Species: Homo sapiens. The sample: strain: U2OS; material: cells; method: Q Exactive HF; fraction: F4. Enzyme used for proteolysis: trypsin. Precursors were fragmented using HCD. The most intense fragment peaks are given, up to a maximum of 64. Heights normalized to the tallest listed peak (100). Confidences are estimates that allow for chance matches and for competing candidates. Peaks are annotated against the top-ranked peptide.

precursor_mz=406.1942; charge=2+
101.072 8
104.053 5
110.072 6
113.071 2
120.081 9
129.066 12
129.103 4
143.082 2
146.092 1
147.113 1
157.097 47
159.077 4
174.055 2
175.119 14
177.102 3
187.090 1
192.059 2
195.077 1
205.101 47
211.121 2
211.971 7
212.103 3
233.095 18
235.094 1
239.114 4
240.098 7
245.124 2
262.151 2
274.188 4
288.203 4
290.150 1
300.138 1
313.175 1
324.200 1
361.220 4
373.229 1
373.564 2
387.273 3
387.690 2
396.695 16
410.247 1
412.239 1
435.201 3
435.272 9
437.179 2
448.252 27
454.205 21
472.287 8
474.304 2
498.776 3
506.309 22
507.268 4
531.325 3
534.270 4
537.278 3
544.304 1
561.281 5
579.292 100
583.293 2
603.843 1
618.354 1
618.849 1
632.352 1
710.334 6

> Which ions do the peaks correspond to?
m/z 175.119: y1 +R
m/z 262.151: y2 +S
m/z 361.220: y3 +V
m/z 448.252: y4 +S
m/z 579.292: y5 +M
m/z 290.150: y5 2+
m/z 710.334: y6 +M
m/z 233.095: b2 +TM
m/z 245.124: y2-NH3
m/z 561.281: y5-H2O
m/z 205.101: a2
m/z 104.053: immonium M

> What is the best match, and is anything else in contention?
- TMMSVSR (near certain)

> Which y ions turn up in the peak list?
y1, y2, y3, y4, y5 and y6.

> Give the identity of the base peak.
Ion y5 is the peak at m/z 579.292: the last 5 residues (MSVSR), charge 1+.

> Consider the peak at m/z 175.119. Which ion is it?
m/z: 175.119 | Ion: y1 | Description: the last residue (R), charge 1+